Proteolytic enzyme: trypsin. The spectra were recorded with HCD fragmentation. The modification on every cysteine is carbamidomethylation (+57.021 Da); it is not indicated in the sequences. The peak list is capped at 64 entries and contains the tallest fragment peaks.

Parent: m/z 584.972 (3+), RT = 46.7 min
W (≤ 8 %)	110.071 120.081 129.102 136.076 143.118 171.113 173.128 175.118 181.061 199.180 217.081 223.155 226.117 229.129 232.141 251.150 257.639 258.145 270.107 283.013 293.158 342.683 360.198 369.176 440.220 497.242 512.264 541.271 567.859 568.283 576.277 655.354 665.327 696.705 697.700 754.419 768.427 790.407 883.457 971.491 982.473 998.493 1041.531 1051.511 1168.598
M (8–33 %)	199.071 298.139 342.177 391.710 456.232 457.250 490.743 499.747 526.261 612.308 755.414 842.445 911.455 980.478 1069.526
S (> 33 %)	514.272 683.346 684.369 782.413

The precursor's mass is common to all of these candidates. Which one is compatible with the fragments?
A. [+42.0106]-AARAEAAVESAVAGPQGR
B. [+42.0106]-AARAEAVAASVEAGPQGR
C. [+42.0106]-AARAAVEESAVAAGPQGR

Answer: A
Matched b and y ions per candidate: 23 for A, 14 for B and 12 for C.

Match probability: 99%
Matched peaks: [(175.118, "y1+"), (232.141, "y2+"), (360.198, "y3+"), (457.250, "y4+"), (229.129, "y4++"), (514.272, "y5+"), (257.639, "y5++"), (293.158, "y6++"), (755.414, "y8+"), (842.445, "y9+"), (971.491, "y10+"), (541.271, "b5+"), (612.308, "b6+"), (683.346, "b7+"), (342.177, "b7++"), (782.413, "b8+"), (391.710, "b8++"), (911.455, "b9+"), (456.232, "b9++"), (998.493, "b10+"), (499.747, "b10++"), (1069.526, "b11+"), (1168.598, "b12+"), (440.220, "y4-NH3+"), (497.242, "y5-NH3+"), (568.283, "y6-NH3+"), (980.478, "b10-H2O+"), (490.743, "b10-H2O++"), (1051.511, "b11-H2O+"), (526.261, "b11-H2O++"), (655.354, "a7+"), (754.419, "a8+"), (883.457, "a9+"), (1041.531, "a11+"), (143.118, "AV-CO internal"), (171.113, "AV internal"), (199.071, "ES-H2O internal"), (217.081, "ES internal"), (226.117, "PQ internal"), (258.145, "SAV internal")]